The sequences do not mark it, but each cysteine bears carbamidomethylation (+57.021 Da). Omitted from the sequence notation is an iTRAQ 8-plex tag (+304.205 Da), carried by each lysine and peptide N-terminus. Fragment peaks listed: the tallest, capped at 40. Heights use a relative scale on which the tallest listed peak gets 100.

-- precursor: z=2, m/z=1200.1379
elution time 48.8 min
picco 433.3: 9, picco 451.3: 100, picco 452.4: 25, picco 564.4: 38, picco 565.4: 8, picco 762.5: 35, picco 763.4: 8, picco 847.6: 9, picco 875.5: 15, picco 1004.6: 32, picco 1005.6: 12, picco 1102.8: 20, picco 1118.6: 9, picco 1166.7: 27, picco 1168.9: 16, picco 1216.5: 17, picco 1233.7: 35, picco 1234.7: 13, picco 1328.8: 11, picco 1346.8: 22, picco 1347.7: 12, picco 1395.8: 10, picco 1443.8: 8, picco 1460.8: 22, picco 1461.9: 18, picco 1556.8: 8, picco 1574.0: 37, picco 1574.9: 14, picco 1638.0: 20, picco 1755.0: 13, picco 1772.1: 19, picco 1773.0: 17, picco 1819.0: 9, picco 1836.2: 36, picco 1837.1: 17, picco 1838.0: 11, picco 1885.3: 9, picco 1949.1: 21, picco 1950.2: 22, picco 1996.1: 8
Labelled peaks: y1-H2O (433.3), y1 (451.3), y1 iso1 (452.4), y2 (564.4), y2 iso1 (565.4), b4 (762.5), b4 iso1 (763.4), a5 (847.6), b5 (875.5), b6 (1004.6), b6 iso1 (1005.6), b7 (1118.6), y7 (1166.7), b8 (1233.7), b8 iso1 (1234.7), b9-H2O (1328.8), b9 (1346.8), b9 iso1 (1347.7), y9 (1395.8), b10-NH3 (1443.8), b10 (1460.8), b10 iso1 (1461.9), b11-NH3 (1556.8), b11 (1574.0), b11 iso1 (1574.9), y11 (1638.0), b13-NH3 (1819.0), b13 (1836.2), b13 iso1 (1837.1), b14 (1949.1), b14 iso1 (1950.2)
First choice: SNQQLENDLNLM[Oxidation]DIK [99%]
PTMs: oxidation on M12
Monoisotopic mass: 2398.2623 Da
Mass error: -0.5 ppm
Intensity explained: 84%
Backbone bonds with an ion: 10 of 14
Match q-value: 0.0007
Protein: IQ motif containing GTPase activating protein 1 (Iqgap1, A0A8I6AJK7)
Observed mass: 2398.261 Da

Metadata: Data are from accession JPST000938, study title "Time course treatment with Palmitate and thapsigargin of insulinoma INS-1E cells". Taxon: Rattus rattus. Experimental condition: material: INS-1E insulinoma cells; strain: INS-1E. Proteins were cut into peptides with trypsin. MS/MS on LTQ Orbitrap Velos, fragmentation by CID. Expect fragment mass errors of up to 0.5 m/z.